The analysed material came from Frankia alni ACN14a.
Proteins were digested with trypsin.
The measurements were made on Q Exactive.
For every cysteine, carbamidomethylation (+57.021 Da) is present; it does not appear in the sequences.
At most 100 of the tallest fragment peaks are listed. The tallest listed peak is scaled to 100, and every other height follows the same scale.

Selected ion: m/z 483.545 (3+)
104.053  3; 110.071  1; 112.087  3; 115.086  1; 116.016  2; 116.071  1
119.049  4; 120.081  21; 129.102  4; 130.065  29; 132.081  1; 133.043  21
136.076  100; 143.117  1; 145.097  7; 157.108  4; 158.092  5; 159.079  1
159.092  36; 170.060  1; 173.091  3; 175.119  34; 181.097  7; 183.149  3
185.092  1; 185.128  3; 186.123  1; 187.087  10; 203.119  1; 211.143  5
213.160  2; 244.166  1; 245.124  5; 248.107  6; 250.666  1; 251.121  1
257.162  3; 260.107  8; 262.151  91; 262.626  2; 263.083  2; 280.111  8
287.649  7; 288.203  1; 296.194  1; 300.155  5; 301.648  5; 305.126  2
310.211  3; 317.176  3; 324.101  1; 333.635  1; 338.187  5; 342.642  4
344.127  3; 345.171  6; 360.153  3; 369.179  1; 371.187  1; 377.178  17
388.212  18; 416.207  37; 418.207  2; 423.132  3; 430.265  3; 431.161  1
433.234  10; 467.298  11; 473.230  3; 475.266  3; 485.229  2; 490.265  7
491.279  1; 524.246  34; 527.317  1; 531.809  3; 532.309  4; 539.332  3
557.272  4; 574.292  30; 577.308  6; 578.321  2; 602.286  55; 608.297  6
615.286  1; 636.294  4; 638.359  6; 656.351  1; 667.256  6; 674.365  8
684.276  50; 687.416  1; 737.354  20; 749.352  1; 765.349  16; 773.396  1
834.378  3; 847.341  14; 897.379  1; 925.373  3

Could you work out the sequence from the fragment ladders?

Precursor at m/z 483.545 and 3+, hence neutral mass 1447.613 Da.

y ions: C-terminus first, starting mass water plus a proton (19.018):
y1 175.119: +156.101 = R
y2 262.151: +87.032 = S
y3 377.178: +115.027 = D
y4 524.246: +147.068 = F
y5 684.276: +160.030 = C(+57.02)
y6 847.341: +163.065 = Y
Delta mass, final y ion to intact peptide (MH+): 601.28 = a stretch that the mass alone does not identify

b fragments, read from the N-terminus, starting with one proton (1.007):
b(n) 345.171: +344.164 = a stretch that the mass alone does not identify
b(n) 416.207: +71.036 = A
b(n) 602.286: +186.079 = W
b(n) 765.349: +163.063 = Y
b(n) 925.373: +160.024 = C(+57.02)

That gives <344.164>AWYCFDSR; these steps do not settle the rest.

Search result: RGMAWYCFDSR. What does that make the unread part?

RGM accounts for the 344.164 gap (calc. 344.163).
Its calculated mass is 1447.613 Da, and the precursor gives 1447.613.

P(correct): 0.99
Ions assigned: {"175.119": "y1", "262.151": "y2", "377.178": "y3", "524.246": "y4", "262.626": "y4++", "684.276": "y5", "342.642": "y5++", "847.341": "y6", "345.171": "b3", "173.091": "b3++", "416.207": "b4", "602.286": "b5", "301.648": "b5++", "765.349": "b6", "925.373": "b7", "157.108": "y1-H2O", "158.092": "y1-NH3", "245.124": "y2-NH3", "360.153": "y3-NH3", "667.256": "y5-NH3", "333.635": "y5-H2O++", "317.176": "a3", "388.212": "a4", "574.292": "a5", "737.354": "a6", "897.379": "a7", "260.107": "int(GMA)", "324.101": "int(YC)", "423.132": "int(CFD)", "104.053": "immonium M", "112.087": "immonium R-NH3", "120.081": "immonium F", "133.043": "immonium C(cam)", "136.076": "immonium Y", "159.092": "immonium W"}